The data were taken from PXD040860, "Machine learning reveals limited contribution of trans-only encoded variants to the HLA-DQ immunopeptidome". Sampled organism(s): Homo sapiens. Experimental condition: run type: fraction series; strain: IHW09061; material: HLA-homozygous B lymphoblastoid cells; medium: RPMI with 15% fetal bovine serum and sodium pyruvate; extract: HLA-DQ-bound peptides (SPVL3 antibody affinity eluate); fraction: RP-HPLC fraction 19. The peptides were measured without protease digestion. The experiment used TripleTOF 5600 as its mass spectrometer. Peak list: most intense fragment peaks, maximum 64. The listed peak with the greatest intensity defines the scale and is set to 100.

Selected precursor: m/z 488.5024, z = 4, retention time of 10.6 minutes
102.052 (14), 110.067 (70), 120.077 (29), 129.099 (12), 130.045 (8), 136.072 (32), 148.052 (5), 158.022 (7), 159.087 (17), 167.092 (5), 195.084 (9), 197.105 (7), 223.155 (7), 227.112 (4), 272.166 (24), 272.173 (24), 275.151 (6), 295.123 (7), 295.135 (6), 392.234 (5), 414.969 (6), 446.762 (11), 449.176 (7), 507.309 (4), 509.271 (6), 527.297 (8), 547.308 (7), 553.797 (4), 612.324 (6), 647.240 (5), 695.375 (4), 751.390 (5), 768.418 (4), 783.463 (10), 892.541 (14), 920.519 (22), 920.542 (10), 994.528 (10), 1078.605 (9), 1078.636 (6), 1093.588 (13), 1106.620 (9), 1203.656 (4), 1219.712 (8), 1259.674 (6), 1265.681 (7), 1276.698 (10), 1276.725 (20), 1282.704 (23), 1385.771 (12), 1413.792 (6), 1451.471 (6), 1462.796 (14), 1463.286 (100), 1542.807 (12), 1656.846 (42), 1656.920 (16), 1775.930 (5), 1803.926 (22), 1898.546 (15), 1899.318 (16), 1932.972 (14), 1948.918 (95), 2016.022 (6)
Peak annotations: y2 +FE (295.123); b6 (783.463); b6++ (392.234); b7 +H (920.519); b8 +W (1106.620); b8++ (553.797); b9 +I (1219.712); b10 +G (1276.698); b11 +H (1413.792); b12 +E (1542.807); b13 +N (1656.846); b14 +F (1803.926); b10-NH3 (1259.674); a8 (1078.605); a11 (1385.771); a14 (1775.930)
Top candidate: RKRNVEHWIGHENFE - 0.99
PTMs: none
Molecular formula: C86H127N29O24
Monoisotopic mass: 1949.9609 Da
Share of listed intensity explained: 20%
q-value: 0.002
Protein: UDP-glucuronic acid decarboxylase 1 (UXS1, Q8NBZ7)
Protein's organism: Homo sapiens
Stretches of unproven order: R1-E6